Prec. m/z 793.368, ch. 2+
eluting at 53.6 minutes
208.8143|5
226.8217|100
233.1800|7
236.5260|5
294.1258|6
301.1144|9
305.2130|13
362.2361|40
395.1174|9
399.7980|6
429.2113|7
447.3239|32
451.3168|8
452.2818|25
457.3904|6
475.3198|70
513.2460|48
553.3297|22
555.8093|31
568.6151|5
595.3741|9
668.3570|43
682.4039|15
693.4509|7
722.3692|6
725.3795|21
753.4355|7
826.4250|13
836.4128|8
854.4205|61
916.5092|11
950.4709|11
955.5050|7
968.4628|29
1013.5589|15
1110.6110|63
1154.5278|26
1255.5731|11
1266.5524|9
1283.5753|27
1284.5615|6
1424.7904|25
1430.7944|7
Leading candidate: [TMTpro]-FTDGENGEEING
Conf.: very strong
Mods: a TMTpro tag on the N-terminus
Formula: C60[13C]7H101N15[15N]2O27
Calculated mass: 1584.7228 Da
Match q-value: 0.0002
Peaks accounted for: internal GEN at 301.1144; intact tag at 305.2130; b1 at 452.2818; b2 at 553.3297; b3 at 668.3570; b4 at 725.3795; a5 at 826.4250; b5-H2O at 836.4128; b5 at 854.4205; b6 at 968.4628; b8 at 1154.5278; a9 at 1255.5731; b9-NH3 at 1266.5524; b9 at 1283.5753
Apparently also in the isolation window: [TMTpro]-GIPPYASGSK[TMTpro], charge 2, m/z 792.96; its peaks: y1 at 451.3168; b2 at 475.3198; y3 at 595.3741; y4 at 682.4039; y6 at 916.5092; y7 at 1013.5589; y8 at 1110.6110

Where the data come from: Proteins were proteolysed with trypsin. Instrument: Orbitrap Fusion Lumos.